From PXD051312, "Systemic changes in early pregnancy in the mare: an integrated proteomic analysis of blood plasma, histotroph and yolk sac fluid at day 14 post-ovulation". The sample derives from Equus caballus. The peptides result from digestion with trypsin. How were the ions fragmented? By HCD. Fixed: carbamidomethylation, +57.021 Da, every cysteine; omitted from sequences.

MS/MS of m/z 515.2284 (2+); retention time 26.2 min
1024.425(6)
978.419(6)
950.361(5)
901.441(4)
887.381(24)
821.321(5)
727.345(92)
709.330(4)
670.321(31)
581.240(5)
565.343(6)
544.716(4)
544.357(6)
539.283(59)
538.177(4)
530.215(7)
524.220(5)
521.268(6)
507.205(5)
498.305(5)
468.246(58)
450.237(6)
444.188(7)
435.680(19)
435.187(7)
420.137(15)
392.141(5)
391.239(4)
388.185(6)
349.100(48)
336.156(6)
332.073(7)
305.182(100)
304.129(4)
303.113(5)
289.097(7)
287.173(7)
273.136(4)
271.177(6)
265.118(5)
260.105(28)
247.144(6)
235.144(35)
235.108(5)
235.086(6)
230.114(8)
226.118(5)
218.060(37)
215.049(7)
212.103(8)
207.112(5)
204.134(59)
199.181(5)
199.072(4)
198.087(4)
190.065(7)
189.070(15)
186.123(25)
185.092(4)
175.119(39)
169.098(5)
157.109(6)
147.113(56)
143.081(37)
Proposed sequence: AACGMAYTGK (prob. 0.99)
Modifications: only the fixed ones; Calculated monoisotopic mass: 1028.4419 Da; Precursor mass error: +0.3 ppm; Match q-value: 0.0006
Assigned peaks:
y3	305.182
y7	727.345
y5	539.283
y2	204.134
y4	468.246
y1	147.113
int(CGM)	349.100
int(CG)	218.060
b2	143.081
y6	670.321
int(GMA)	260.105
y2-18	186.123
y8	887.381
y8-17(2+)	435.680
int(ACGM)	420.137
int(GM)	189.070
y8-18(2+)	435.187
y3-18	287.173
int(CG-28)	190.065
y8(2+)	444.188
int(ACG)	289.097
y4-18	450.237
y5-18	521.268
int(AYT)	336.156
int(YT)	265.118
b3	303.113
int(AY-28)	207.112
int(AY)	235.108
y7-18	709.330